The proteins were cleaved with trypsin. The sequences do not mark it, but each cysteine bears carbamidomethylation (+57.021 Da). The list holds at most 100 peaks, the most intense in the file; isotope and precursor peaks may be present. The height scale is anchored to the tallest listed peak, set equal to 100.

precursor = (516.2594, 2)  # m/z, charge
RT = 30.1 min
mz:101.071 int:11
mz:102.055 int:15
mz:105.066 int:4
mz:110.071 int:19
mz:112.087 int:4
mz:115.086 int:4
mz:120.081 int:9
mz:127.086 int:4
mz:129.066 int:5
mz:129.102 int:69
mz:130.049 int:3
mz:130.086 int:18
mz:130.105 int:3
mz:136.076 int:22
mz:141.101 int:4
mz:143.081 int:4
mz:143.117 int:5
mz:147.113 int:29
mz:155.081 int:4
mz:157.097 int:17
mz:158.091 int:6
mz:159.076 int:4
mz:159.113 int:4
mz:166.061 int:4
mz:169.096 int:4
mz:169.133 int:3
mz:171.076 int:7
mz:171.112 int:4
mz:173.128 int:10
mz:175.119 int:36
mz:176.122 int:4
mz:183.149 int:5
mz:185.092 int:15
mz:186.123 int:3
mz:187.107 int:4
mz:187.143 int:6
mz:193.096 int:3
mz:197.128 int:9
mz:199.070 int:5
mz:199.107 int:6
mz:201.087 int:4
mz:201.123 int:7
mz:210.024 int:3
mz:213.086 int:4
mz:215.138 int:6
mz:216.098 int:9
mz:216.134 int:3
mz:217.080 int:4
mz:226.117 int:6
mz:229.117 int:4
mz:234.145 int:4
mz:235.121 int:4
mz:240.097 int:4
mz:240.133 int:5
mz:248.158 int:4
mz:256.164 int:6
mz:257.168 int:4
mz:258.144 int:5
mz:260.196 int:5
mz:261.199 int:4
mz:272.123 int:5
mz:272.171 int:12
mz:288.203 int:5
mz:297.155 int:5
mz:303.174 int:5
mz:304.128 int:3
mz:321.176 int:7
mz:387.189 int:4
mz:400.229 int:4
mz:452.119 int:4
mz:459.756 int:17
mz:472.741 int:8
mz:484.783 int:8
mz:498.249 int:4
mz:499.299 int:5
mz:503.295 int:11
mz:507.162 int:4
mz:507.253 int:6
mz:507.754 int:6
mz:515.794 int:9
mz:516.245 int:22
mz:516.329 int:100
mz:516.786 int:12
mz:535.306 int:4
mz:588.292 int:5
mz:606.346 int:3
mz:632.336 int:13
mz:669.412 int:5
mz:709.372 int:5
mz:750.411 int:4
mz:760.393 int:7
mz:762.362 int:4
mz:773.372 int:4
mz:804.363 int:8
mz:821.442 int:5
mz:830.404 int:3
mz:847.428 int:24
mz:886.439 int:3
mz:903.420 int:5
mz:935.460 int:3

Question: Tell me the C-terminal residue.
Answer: Arginine, i.e. R.

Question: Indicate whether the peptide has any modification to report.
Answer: No reportable modification.

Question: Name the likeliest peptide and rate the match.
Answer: SPSQESIGAR 99%

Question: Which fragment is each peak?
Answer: 101.07 imm(Q), 102.06 imm(E), 112.09 imm(R-NH3), 157.10 a2+, 158.09 y1-NH3+, 175.12 y1+, 176.12 y1+ M+1, 185.09 b2+, 240.13 internal SIG-H2O, 258.14 internal SIG, 272.12 b3+, 303.17 y3+, 387.19 internal ESIG, 472.74 y9++, 503.30 y5+, 507.25 precursor-H2O++, 507.75 precursor-H2O++ M+1, 632.34 y6+, 760.39 y7+, 830.40 y8-NH3+, 847.43 y8+

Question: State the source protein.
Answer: Caskin-2 (Caskin2, Q8VHK1), residues 694 to 703.